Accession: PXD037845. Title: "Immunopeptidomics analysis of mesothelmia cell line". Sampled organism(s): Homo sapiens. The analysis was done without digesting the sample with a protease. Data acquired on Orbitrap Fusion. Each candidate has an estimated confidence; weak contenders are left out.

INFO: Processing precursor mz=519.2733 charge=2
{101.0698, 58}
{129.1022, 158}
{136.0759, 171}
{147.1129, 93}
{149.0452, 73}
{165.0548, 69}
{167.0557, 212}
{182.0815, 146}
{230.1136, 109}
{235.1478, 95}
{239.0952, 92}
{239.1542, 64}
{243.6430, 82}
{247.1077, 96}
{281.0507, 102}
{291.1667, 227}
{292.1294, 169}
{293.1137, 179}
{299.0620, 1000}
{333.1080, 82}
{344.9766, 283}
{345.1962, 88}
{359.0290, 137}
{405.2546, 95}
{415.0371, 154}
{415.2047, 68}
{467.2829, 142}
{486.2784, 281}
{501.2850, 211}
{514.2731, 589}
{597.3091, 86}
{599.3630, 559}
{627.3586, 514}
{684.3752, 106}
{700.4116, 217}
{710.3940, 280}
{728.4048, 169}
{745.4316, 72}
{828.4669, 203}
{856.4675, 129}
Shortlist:
#1 SRNGVITQY: 99%
Modifications: none | Elemental formula: C44H72N14O15 | Calculated mass: 1036.5302 Da | Bond coverage: 5 of 8 | Organism: Homo sapiens | Observed mass: 1036.532 Da | Order not fixed by the main ion series: S1-G4
Annotated peaks:
| m/z | ion |
|---|---|
| 101.07 | immonium Q |
| 136.08 | immonium Y |
| 182.08 | y1 |
| 292.13 | y2-H2O |
| 293.11 | y2-NH3 |
| 415.20 | b4 |
| 486.28 | a5 |
| 514.27 | b5 |
| 599.36 | a6 |
| 627.36 | b6 |
| 700.41 | a7 |
| 710.39 | b7-H2O |
| 728.40 | b7 |
| 828.47 | a8 |
| 856.47 | b8 |